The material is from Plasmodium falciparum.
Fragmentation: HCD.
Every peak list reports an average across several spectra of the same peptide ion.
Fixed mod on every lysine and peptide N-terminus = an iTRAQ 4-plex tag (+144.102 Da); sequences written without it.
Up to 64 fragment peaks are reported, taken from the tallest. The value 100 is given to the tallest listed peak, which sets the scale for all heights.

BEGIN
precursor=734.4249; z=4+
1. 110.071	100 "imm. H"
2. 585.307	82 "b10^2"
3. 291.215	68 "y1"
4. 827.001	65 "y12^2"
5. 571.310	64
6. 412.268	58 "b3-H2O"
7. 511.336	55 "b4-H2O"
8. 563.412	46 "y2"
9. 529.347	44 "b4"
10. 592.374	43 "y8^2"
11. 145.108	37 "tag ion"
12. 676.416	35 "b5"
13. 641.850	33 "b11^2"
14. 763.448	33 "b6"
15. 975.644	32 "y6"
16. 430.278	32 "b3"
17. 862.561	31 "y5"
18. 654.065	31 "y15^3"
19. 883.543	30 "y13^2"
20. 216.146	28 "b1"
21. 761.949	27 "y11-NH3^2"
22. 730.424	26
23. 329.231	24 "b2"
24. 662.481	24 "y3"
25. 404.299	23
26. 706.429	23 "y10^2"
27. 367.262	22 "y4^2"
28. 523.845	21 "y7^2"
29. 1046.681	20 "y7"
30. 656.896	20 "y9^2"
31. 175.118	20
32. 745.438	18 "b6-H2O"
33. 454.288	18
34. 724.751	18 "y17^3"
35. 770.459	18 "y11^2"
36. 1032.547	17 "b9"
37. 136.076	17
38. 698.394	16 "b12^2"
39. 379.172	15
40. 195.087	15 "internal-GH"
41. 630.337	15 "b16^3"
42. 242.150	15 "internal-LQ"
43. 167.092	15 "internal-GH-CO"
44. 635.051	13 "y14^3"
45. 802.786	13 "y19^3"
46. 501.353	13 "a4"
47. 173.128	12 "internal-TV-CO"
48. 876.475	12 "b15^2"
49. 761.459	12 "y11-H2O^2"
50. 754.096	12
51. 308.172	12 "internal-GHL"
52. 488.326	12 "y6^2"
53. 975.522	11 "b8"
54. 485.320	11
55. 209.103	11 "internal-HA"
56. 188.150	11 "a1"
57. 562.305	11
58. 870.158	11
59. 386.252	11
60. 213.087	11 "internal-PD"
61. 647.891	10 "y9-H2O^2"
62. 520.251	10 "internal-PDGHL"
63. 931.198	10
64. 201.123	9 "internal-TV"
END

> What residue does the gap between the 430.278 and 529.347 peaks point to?
The difference is 99.069, which corresponds to valine (V), residue mass 99.068.

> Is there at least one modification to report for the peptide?
No modifications to list.

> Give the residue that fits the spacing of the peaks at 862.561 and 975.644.
Spacing 113.083 -> leucine or isoleucine (L/I), residue mass 113.084.

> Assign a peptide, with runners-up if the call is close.
AITVFSPDGHLLQVEHALEAVKK
Match probability: 99%